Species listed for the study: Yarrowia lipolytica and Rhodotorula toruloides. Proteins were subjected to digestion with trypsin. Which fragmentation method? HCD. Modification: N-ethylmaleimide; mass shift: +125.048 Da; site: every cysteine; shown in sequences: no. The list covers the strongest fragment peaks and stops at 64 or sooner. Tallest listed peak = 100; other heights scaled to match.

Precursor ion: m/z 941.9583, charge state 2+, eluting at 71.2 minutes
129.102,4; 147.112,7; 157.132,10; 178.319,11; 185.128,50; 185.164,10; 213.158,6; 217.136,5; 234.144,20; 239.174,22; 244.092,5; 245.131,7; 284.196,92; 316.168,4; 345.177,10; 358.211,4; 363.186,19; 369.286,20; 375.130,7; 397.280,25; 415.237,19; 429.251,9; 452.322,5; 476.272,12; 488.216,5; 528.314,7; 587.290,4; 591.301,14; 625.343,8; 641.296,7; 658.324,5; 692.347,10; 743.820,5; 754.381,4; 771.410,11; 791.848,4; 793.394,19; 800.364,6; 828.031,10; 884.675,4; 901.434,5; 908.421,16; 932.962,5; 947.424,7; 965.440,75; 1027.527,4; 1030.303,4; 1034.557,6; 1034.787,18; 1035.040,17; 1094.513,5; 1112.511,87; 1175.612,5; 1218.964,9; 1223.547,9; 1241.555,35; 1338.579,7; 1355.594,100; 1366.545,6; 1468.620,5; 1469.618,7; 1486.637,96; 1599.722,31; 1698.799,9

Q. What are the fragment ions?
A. 1355.594 (y12), 1486.637 (y13), 284.196 (b3), 1112.511 (y10), 965.440 (y9), 185.128 (b2), 1241.555 (y11), 1599.722 (y14), 397.280 (b4), 234.144 (y2), 369.286 (a4), 793.394 (y7), 363.186 (y3), 415.237 (internal AVIM), 908.421 (y8), 591.301 (y5), 476.272 (y4), 771.410 (b7), 185.164 (internal VI-CO), 692.347 (y6), 157.132 (a2), 345.177 (y3-H2O), 1698.799 (y15), 1223.547 (y11-H2O), 625.343 (b6-NH3), 528.314 (b5), 1469.618 (y13-NH3), 1338.579 (y12-NH3), 375.130 (internal MNE), 245.131 (internal IM), 947.424 (y9-H2O), 147.112 (y1), 800.364 (y14(2+)), 213.158 (internal VI), 1468.620 (y13-H2O), 244.092 (internal NE), 743.820 (y13(2+)), 217.136 (internal IM-CO), 1094.513 (y10-H2O), 932.962 (parent-H2O(2+)), 488.216 (internal IMNE), 754.381 (b7-NH3), 129.102 (y1-H2O), 791.848 (y14-NH3(2+))

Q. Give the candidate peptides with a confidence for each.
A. IAVIMNEFGDTTDIESK (high, 99%)

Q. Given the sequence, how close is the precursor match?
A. The expected m/z is 941.9588, making the error -0.5 ppm.

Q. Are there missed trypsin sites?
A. None.

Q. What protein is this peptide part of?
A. COBW domain containing protein 2 (Rt10032_c07g3215, A0A511KFP7, Rhodotorula toruloides), residues 61 to 77 (not unique: other genes encoding it, 2).

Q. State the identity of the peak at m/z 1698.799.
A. The signal at m/z 1698.799 corresponds to y15, namely the last 15 residues (VIMNEFGDTTDIESK), charge 1+.